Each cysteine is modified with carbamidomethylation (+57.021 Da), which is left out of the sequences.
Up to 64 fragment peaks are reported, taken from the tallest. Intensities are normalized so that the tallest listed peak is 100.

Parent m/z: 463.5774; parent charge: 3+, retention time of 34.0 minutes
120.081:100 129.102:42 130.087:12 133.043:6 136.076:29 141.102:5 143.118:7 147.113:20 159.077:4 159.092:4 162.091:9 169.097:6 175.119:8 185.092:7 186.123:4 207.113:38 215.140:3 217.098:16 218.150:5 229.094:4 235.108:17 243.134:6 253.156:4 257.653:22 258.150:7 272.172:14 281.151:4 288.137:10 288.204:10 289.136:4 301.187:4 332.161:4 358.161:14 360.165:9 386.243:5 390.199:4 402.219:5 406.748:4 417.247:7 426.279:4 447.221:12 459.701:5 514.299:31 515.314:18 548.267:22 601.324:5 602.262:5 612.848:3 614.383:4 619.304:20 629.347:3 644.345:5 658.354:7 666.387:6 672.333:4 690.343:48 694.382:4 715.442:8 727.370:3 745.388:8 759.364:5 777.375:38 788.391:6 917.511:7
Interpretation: KCLLESGSPELR
Reliability: very high
Chemical formula: C58H101N17O20S; Calculated mass: 1387.7129 Da; Mass error: -1.9 ppm; Matched intensity: 18%; Bond coverage: 10 of 11; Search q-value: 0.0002; From protein: Cholesteryl ester transfer protein (cetp, A0A8P4K1R6); Species: Dicentrarchus labrax; Precursor neutral mass: 1387.710 Da; Order not fixed by the main ion series: K1-C2
Marked peaks: 175.119 (y1 +R); 288.204 (y2 +L); 417.247 (y3 +E); 514.299 (y4 +P); 257.653 (y4(2+)); 601.324 (y5 +S); 658.354 (y6 +G); 745.388 (y7 +S); 289.136 (b2 +KC); 402.219 (b3 +L); 258.150 (b4(2+) +L); 644.345 (b5 +E); 788.391 (b7 +SG); 727.370 (y7-H2O); 133.043 (imm. C(cam))

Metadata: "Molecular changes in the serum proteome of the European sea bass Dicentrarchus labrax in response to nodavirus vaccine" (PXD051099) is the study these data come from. The analysed material came from Dicentrarchus labrax. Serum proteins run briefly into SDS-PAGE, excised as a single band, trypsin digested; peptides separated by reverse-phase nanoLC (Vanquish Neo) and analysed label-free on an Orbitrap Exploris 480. Sample details: material: blood serum. Protease for the digest: trypsin. Instrument used: Orbitrap Exploris 480.